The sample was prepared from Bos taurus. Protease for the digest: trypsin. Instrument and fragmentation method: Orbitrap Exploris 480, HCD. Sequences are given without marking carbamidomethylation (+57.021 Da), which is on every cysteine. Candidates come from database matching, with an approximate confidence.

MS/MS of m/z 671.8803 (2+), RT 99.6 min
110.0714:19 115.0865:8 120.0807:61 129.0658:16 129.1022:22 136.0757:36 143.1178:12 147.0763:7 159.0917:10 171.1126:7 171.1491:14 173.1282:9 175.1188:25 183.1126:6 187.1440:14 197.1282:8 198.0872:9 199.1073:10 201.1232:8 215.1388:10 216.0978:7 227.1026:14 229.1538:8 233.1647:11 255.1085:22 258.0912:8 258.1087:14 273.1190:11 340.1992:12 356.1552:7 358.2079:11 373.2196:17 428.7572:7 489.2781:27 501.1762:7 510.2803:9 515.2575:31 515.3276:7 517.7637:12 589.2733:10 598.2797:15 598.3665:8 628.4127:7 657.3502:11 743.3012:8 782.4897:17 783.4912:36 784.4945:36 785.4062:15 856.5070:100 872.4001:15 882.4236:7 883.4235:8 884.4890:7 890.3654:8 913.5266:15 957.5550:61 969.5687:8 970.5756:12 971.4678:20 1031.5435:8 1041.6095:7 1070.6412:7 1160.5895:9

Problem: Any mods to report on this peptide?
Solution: None.

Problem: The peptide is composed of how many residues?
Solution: Its length is 13 residues.

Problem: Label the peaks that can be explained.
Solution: 175.1188 [y1], 515.3276 [y4], 628.4127 [y5], 856.5070 [y7], 428.7572 [y7(2+)], 957.5550 [y8], 1070.6412 [y9], 216.0978 [b3], 273.1190 [b4], 198.0872 [b3-H2O], 255.1085 [b4-H2O]

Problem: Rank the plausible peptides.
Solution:
1. GGTGITPMLQVIR [99%]